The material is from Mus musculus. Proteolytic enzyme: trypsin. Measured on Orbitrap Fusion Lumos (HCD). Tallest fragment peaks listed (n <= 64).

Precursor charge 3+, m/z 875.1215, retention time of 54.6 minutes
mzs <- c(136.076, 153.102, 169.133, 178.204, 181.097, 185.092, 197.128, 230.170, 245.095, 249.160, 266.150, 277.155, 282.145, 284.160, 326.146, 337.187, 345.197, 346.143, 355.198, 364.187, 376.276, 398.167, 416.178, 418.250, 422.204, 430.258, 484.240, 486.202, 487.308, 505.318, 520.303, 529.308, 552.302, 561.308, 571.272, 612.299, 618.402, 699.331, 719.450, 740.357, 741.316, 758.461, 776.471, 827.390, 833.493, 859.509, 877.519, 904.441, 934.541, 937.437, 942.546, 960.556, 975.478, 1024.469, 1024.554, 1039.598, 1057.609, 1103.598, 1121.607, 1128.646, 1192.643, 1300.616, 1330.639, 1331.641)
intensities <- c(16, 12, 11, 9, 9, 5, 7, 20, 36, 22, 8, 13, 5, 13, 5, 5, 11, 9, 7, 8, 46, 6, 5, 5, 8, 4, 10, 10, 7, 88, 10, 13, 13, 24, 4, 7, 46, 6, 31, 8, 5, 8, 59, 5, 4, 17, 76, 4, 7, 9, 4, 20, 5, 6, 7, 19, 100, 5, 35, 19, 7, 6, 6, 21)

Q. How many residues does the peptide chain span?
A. 24 residues in total.

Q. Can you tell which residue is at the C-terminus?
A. Lysine [K].

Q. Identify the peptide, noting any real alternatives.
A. {"YLSPVSAEGAQGGTIAPM[+15.9949]TGTIEK[+229.1629]": "98%"}

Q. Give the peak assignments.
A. y8-CH4SO (1057.609); y2 (505.318); y6 (877.519); y5 (776.471); y3 (618.402); y1 (376.276); int PM[+15.9949] (245.095); y8 (1121.607); y4 (719.450); y8++ (561.308); a2 (249.160); y7-CH4SO (960.556); tag ion (230.170); y9-CH4SO (1128.646); y6-H2O (859.509); imm(Y) (136.076); int SPV (284.160); y8-CH4SO++ (529.308); y8-H2O++ (552.302); b2 (277.155); int PV-CO (169.133); int PVSAE (484.240); int PM[+15.9949]T (346.143); b3 (364.187); y5-H2O (758.461); int SPV-H2O (266.150); int PVSA (355.198); y9 (1192.643); y2-H2O (487.308); int PV (197.128); y7 (1024.554); b14-H2O (1300.616); y8-H2O (1103.598); int SP (185.092); b10 (975.478); y6-H2O++ (430.258); b9 (904.441)

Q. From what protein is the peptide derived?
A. Methylcrotonoyl-CoA carboxylase subunit alpha, mitochondrial (Mccc1, Q99MR8), residues 632 to 655.

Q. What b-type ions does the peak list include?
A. b2, b3, b9 and b10.

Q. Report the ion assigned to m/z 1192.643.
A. m/z 1192.643 is assigned as y9, that is, the last 9 residues (APMTGTIEK), charge 1+.

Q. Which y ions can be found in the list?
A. y1, y2, y3, y4, y5, y6, y7, y8 and y9.